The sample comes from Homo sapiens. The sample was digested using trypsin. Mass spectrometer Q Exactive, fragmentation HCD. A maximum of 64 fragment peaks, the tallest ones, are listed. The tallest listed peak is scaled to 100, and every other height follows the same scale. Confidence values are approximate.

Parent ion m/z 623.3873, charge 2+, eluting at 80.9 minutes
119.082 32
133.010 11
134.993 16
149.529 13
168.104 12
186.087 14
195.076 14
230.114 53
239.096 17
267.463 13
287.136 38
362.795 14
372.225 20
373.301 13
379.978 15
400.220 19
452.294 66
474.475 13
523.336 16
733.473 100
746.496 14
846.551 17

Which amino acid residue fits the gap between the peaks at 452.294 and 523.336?
Gap: 71.042 | Match: alanine (A) | Residue mass: 71.037

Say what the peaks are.
y4 (452.29) | y5 (523.34) | y7 (733.47) | y8 (846.55) | b2 (230.11) | b3 (287.14) | b4 (400.22) | a4 (372.23) | int. QG (186.09)

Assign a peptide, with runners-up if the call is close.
{"TQGIIPLAPISK(+8.01)": 0.99}